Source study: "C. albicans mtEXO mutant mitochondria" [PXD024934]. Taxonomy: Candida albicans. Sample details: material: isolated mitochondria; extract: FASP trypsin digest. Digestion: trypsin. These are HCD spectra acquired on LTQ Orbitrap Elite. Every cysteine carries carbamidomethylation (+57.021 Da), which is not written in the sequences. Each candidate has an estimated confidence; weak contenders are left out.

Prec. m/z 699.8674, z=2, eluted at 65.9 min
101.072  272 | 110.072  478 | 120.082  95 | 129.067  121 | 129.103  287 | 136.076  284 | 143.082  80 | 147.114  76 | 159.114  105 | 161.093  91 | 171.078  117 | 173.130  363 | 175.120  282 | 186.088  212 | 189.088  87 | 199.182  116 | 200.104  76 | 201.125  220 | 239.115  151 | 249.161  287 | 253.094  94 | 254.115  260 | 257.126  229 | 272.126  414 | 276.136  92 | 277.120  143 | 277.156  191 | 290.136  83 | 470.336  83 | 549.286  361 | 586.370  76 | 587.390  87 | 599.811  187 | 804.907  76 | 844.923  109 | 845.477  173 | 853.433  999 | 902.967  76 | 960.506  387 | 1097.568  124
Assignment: SLTHDEEVLLSR
ID confidence: 99%
Mods: none
Chemical formula: C59H99N17O22
Precursor error: +3.7 ppm
From protein: Adenylate cyclase (CYR1, A0A1D8PR83)
Position in protein: 408-419
Measured neutral mass: 1397.720 Da
Assigned peaks:
101.072  272 [n/a] | 110.072  478 [H immonium] | 120.082  95 [n/a] | 129.067  121 [n/a] | 129.103  287 [n/a] | 136.076  284 [n/a] | 143.082  80 [n/a] | 147.114  76 [n/a] | 159.114  105 [n/a] | 161.093  91 [n/a] | 171.078  117 [n/a] | 173.130  363 [a(2)] | 175.120  282 [y(1)] | 186.088  212 [n/a] | 189.088  87 [n/a] | 199.182  116 [n/a] | 200.104  76 [n/a] | 201.125  220 [b(2)] | 239.115  151 [n/a] | 249.161  287 [n/a] | 253.094  94 [n/a] | 254.115  260 [n/a] | 257.126  229 [n/a] | 272.126  414 [n/a] | 276.136  92 [n/a] | 277.120  143 [n/a] | 277.156  191 [n/a] | 290.136  83 [n/a] | 470.336  83 [n/a] | 549.286  361 [y(9)++] | 586.370  76 [n/a] | 587.390  87 [y(5)] | 599.811  187 [y(10)++] | 804.907  76 [n/a] | 844.923  109 [n/a] | 845.477  173 [y(7)] | 853.433  999 [n/a] | 902.967  76 [n/a] | 960.506  387 [y(8)] | 1097.568  124 [y(9)]